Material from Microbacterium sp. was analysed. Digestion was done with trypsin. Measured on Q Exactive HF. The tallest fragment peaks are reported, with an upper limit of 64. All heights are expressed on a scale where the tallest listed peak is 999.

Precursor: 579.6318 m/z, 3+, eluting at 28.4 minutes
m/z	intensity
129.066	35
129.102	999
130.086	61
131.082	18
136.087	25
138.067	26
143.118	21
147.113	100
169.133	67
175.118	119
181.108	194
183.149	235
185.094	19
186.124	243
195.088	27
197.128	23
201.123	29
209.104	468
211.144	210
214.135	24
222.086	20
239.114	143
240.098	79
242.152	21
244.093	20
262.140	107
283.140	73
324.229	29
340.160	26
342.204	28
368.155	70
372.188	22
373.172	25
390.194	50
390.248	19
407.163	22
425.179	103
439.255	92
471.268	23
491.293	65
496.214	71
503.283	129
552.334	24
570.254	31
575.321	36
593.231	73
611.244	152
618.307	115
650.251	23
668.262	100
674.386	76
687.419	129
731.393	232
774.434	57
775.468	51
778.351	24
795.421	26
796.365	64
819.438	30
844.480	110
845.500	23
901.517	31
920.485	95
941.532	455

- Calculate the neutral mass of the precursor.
  1735.874 Da, from (m/z − 1.00728) × 3.

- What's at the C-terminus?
  K (lysine).

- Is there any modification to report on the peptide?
  No.

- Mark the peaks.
  y1 +K	147.113
y2 +D	262.140
y3 +Q	390.194
y4 +L	503.283
y5 +D	618.307
y6 +I	731.393
y7 +L	844.480
y8 +P	941.532
y8²⁺	471.268
b2 +HA	209.104
b4 +TD	425.179
b5 +A	496.214
b6 +D	611.244
b7 +G	668.262
b8 +K	796.365
y1-H2O	129.102
y1-NH3	130.086
y3-H2O	372.188
y3-NH3	373.172
b4-H2O	407.163
b6-H2O	593.231
b7-H2O	650.251
b8-H2O	778.351
a2	181.108
PL-CO internal	183.149
GK internal	186.124
PL internal	211.144
LQ internal	242.152
QD internal	244.093
PLI internal	324.229
LID internal	342.204
PLID internal	439.255

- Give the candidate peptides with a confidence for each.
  {"HATDADGKPLIDLQDK": "99%"}

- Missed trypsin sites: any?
  Zero missed sites.

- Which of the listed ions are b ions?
  b2, b4, b5, b6, b7 and b8.

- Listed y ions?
  y1, y2, y3, y4, y5, y6, y7 and y8.